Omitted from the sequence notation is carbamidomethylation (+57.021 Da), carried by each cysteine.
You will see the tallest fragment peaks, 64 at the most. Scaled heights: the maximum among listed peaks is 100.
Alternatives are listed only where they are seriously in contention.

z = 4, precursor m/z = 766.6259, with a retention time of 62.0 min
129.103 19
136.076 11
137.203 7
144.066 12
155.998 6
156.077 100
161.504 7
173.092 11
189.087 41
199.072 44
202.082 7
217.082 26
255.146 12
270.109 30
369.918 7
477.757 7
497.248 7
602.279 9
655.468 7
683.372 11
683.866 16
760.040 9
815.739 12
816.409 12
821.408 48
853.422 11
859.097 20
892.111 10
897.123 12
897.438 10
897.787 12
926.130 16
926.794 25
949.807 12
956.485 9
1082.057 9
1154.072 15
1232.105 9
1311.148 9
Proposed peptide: DTASNIGQDLHDKTSDAKNKANELGNAVH
Confidence: 90%
Modified residues: none | Formula: C125H203N41O49 | Mass error: +3.0 ppm | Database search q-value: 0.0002 | Source protein: Ankyrin-1-like isoform X1 (LOC113497879, A0A7E5VYS0) | Position in protein: 2150-2178 | Taxon: Trichoplusia ni | Observed mass: 3062.474 Da | Order not fixed by the main ion series: D1-T2, G7-H11, D12-D16, A17-A21, N22-L24, G25-A27
Labelled peaks:
156.08,y1
821.41,y23+++
199.07,b2-H2O
189.09,a2
270.11,b3-H2O
217.08,b2
859.10,y24+++
926.13,y26+++
255.15,y2
949.81,y27+++
897.12,y25+++
853.42,y8
683.37,y13++
173.09,int TA
956.49,y18++
602.28,b6
202.08,int SN
497.25,y5

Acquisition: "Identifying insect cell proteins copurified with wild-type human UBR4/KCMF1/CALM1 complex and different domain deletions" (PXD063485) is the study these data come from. Sampled organism(s): Trichoplusia ni. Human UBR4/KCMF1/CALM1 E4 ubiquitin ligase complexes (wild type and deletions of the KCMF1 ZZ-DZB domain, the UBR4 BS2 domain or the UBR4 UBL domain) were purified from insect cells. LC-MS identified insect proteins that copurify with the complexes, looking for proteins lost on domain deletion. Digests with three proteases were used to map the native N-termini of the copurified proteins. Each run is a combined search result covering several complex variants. For digestion, Asp-N was used. Spectra were recorded on Orbitrap Exploris 480 using HCD fragmentation.